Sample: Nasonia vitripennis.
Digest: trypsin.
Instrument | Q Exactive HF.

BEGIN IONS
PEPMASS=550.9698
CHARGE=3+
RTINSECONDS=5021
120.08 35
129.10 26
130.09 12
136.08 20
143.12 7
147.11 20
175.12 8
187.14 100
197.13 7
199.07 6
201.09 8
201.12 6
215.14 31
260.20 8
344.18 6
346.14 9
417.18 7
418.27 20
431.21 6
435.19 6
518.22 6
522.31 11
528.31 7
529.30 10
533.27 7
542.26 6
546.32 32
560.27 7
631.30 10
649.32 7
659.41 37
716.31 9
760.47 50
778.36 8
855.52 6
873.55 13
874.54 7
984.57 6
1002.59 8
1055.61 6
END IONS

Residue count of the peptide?
Residues: 15.

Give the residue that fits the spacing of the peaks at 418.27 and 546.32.
That is a gap of 128.05, so it matches glutamine (Q) (residue mass 128.06).

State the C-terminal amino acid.
Residue: lysine (K).

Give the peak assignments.
y_1 +K = 147.11, y_2 +I = 260.20, y_4 +SA = 418.27, y_5 +Q = 546.32, y_6 +L = 659.41, y_9 +ELT = 1002.59, b_2 +TI = 215.14, b_3 +E = 344.18, b_4 +S = 431.21, b_6 +FA = 649.32, b_7 +E = 778.36, y_1-H2O = 129.10, y_1-NH3 = 130.09, y_4-NH3++ = 201.12, y_5-H2O = 528.31, y_5-NH3 = 529.30, y_8-H2O = 855.52, y_9-H2O = 984.57, y_10-H2O = 1055.61, b_2-H2O = 197.13, b_5-H2O = 560.27, b_6-H2O = 631.30, a_2 = 187.14, AE internal = 201.09, ESFA internal = 435.19, imm. F = 120.08

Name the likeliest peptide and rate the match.
TIESFAELTLQSAIK
Posterior probability: 99%